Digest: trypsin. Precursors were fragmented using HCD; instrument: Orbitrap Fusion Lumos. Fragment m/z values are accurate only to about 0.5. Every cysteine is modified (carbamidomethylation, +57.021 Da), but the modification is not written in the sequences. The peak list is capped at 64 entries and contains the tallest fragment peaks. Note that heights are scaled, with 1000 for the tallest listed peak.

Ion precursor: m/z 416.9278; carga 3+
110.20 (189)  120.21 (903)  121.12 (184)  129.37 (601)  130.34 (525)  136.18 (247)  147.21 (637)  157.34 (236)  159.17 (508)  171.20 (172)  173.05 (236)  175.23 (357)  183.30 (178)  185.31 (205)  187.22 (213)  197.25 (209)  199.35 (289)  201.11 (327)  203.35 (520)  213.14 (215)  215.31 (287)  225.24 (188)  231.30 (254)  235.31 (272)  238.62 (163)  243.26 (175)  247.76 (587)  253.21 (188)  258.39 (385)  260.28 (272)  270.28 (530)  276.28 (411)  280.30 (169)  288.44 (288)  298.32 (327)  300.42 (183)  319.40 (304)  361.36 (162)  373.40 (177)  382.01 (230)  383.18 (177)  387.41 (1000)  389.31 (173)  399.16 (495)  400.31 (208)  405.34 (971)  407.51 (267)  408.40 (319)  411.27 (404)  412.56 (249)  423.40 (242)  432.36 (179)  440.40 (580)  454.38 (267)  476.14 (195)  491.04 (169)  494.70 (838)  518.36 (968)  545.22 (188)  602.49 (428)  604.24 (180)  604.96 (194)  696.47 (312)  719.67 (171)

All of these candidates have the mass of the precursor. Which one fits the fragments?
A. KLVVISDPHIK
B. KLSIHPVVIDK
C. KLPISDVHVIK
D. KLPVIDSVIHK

A fits best. How many b and y ions does each candidate match? 12 for A, 3 for B, 7 for C and 4 for D.

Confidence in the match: almost certain
Assignments:
H immonium	110.20
y1	147.21
b3++	171.20
y3++	199.35
b2-NH3	225.24
y2-NH3	243.26
y2	260.28
y7++	405.34
parent-H2O+++	411.27
b4-NH3	423.40
b4	440.40
y6	696.47